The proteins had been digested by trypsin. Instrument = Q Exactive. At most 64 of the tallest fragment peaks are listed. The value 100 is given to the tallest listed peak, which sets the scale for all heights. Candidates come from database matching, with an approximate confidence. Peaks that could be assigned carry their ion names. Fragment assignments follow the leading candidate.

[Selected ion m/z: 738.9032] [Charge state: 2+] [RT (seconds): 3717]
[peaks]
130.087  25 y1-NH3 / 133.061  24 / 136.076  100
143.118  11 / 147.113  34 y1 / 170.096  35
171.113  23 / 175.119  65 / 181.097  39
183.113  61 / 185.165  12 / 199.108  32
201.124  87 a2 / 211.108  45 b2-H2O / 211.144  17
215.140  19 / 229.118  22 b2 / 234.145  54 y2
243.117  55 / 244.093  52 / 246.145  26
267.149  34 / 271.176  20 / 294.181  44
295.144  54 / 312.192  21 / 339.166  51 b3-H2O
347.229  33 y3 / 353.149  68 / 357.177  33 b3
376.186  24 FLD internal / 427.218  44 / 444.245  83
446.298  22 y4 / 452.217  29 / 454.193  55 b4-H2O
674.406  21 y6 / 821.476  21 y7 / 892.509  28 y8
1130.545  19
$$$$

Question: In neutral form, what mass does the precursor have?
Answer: With 1.00728 as the proton mass, (m/z − 1.00728) × 2 = 1475.792 Da.

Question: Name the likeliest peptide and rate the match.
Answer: EVQDLAFLDVISK (almost certain, 99%)

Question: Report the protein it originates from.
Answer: Rap1 GTPase-GDP dissociation stimulator 1 (RAP1GDS1, A0A9L0T351), residues 584 to 596; number of other genes with the same peptide: 1.

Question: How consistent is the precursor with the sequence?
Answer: Using the theoretical m/z of 738.9009, one obtains an error of +3.2 ppm.

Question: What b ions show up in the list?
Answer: b2 and b3.